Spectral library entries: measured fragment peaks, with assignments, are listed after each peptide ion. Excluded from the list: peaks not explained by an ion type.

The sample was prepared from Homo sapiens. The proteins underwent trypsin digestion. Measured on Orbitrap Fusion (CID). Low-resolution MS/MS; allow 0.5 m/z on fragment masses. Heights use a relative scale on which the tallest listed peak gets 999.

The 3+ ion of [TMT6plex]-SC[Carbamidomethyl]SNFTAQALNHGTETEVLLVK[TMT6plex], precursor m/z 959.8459
{376.19, 447} = y1
{475.30, 410} = y2
{588.35, 505} = y3
{701.44, 500} = y4
{728.03, 276} = y11^2
{780.91, 393} = b12^2
{784.97, 141} = y12^2
{800.57, 371} = y5
{809.39, 184} = b13^2
{825.44, 175} = b5
{860.03, 243} = b14^2
{876.93, 129} = y14^2
{915.61, 199} = b15-H2O^2
{924.46, 575} = b15^2
{926.38, 161} = b6
{929.60, 237} = y6
{930.46, 170} = y6 iso1
{941.23, 133} = y15^2
{953.97, 219} = precursor-H2O^3
{997.36, 223} = b7
{1030.63, 692} = y7
{1039.38, 522} = b17^2
{1080.14, 198} = b18-H2O^2
{1088.99, 809} = b18^2
{1125.46, 257} = b8
{1145.63, 999} = b19^2
{1159.66, 201} = y8
{1193.23, 202} = b20-H2O^2
{1196.52, 287} = b9
{1201.25, 129} = y20^2
{1202.14, 823} = b20^2
{1242.75, 154} = b21-H2O^2 or y9-H2O
{1251.70, 587} = b21^2
{1260.74, 278} = y9
{1281.25, 128} = y21^2
{1299.75, 158} = y10-H2O
{1309.57, 404} = b10
{1317.68, 750} = y10
{1318.70, 176} = y10 iso1
{1423.66, 400} = b11
{1424.65, 165} = b11 iso1
{1454.69, 213} = y11
{1568.79, 123} = y12
Match confidence: almost certain

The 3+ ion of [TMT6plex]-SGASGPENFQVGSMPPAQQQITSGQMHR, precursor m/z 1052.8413
{445.22, 38} = b3
{538.87, 143} = b9^2
{589.29, 46} = b5
{652.44, 154} = b11^2
{715.40, 70} = y6
{741.44, 38} = y13^2
{790.08, 999} = y14^2 or b14^2
{815.40, 43} = b7
{816.37, 144} = y7
{817.36, 41} = y7 iso1
{855.65, 42} = y15^2
{927.67, 98} = y17^2
{929.46, 91} = y8 or b8
{1076.52, 63} = b9
{1077.62, 46} = b9 iso1
{1171.04, 95} = b21^2
{1185.58, 103} = y10
{1204.55, 71} = b10
{1303.55, 130} = b11
{1304.56, 65} = b11 iso1
{1429.59, 42} = b13-H2O
{1447.67, 44} = b13
{1481.76, 80} = y13
{1492.05, 97} = b27^2
{1560.68, 93} = b14-H2O
{1561.67, 113} = b14-NH3 or y14-NH3
{1578.71, 797} = b14 or y14
Match confidence: almost certain

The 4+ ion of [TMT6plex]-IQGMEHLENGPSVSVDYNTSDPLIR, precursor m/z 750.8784
{498.32, 564} = y4
{499.28, 239} = y4 iso1
{584.51, 159} = b8^2
{597.66, 474} = y10^2
{613.34, 244} = y5
{670.03, 130} = b10^2
{700.39, 399} = y6
{701.36, 186} = y6 iso1
{762.07, 302} = b12^2
{801.48, 196} = y7
{802.59, 515} = b13-H2O^2
{811.61, 875} = b13^2
{855.11, 243} = b14^2
{897.43, 242} = y8-H2O or a6
{904.69, 310} = b15^2
{915.47, 231} = y8
{916.40, 143} = y8 iso1
{962.27, 999} = b16^2
{1252.57, 216} = b21^2
Match confidence: almost certain

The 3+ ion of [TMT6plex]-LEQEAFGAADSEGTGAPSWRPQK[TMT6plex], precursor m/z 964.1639
{343.22, 73} = b1
{472.35, 128} = b2 or y5^2
{564.47, 276} = y7^2
{601.34, 223} = y3
{707.60, 334} = y11^2
{729.31, 202} = b4
{771.85, 84} = y12^2
{800.38, 169} = b5
{801.33, 86} = b5 iso1
{815.57, 999} = y13^2
{908.87, 82} = y15^2
{919.50, 136} = a6
{944.47, 134} = y16^2
{947.46, 230} = b6
{972.60, 120} = y17^2
{1004.54, 94} = b7
{1045.85, 85} = y18^2
{1067.34, 89} = b19^2
{1075.51, 181} = b8
{1081.74, 283} = y19^2
{1110.58, 85} = y7-NH3
{1111.61, 69} = y7-NH3 iso1
{1127.68, 279} = y7
{1128.60, 154} = y7 iso1
{1145.76, 185} = b20^2
{1258.35, 102} = b22^2
{1261.59, 514} = b10
{1262.58, 186} = b10 iso1
{1274.81, 206} = y22^2
{1477.69, 89} = b12
Match confidence: almost certain